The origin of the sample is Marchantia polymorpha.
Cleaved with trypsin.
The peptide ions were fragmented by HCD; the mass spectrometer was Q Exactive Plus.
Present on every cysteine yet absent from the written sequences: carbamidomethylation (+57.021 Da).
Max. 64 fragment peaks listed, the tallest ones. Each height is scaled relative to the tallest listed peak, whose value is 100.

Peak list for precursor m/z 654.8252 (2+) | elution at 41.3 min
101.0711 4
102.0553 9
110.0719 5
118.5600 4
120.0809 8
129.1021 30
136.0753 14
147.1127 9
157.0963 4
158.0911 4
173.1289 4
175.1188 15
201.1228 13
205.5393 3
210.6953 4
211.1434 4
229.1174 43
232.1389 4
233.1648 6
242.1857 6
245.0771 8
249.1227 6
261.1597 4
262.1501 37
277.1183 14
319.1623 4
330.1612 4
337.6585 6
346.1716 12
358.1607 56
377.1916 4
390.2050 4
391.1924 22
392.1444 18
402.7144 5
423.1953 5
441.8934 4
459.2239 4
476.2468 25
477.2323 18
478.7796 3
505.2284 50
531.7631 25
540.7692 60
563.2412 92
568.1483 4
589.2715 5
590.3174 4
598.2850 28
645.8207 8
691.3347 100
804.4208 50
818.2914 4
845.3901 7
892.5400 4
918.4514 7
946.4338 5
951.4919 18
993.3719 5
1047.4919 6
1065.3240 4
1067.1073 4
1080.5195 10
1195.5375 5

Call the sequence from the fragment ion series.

Since the precursor at m/z 654.8252 has charge 2+, its neutral mass is 1307.636 Da.

y series from the C-terminal end, starting value H2O + H+ (19.018):
y1 175.1188: +156.1010 = R
y2 262.1501: +87.0313 = S
y3 391.1924: +129.0423 = E
y5 563.2412: +172.0488 = perhaps D + G (order unknown)
y6 691.3347: +128.0935 = K
y7 804.4208: +113.0861 = L/I
y8 951.4919: +147.0711 = F
y9 1080.5195: +129.0276 = E
Step from the last y ion to MH+: 228.12 = perhaps D + L/I, or E + V (order unknown)

b series read N-terminus first; origin at a proton (1.007):
b2 229.1174: +228.1101 = perhaps D + L/I, or E + V, or M + P (order unknown)
b3 358.1607: +129.0433 = E
b4 505.2284: +147.0677 = F
b ion 918.4514: +413.2230 = an open gap
b ion 1047.4919: +129.0405 = E
Last b ion to MH+ minus water: 243.14 = perhaps D + K, or R + S (order unknown)

That gives <gap 228.1101>EFLK<gap 172.0488>ESR; these steps do not settle the rest. I and L are not distinguished.

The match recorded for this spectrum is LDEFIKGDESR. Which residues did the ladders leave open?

228.1101 Da is LD, whose residues add up to 228.111.
172.0488 Da is GD, whose residues add up to 172.048.
Calculated mass 1307.636 Da; observed 1307.636 Da.

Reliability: secure
Assignments: immonium E at 102.0553, immonium F at 120.0809, y_1-NH3 at 158.0911, y_1 at 175.1188, a_2 at 201.1228, b_2 at 229.1174, internal FI-CO at 233.1648, internal IK at 242.1857, internal DE at 245.0771, internal EF-CO at 249.1227, internal FI at 261.1597, y_2 at 262.1501, internal EF at 277.1183, a_3 at 330.1612, y_6-NH3++ at 337.6585, y_6++ at 346.1716, b_3 at 358.1607, y_3 at 391.1924, internal DEF at 392.1444, y_7++ at 402.7144, y_8++ at 476.2468, a_4 at 477.2323, b_4 at 505.2284, y_9-H2O++ at 531.7631, y_9++ at 540.7692, y_5 at 563.2412, y_10-H2O++ at 589.2715, y_10++ at 598.2850, p-H2O++ at 645.8207, y_6 at 691.3347, y_7 at 804.4208, b_8 at 918.4514, y_8 at 951.4919, b_9 at 1047.4919, y_9 at 1080.5195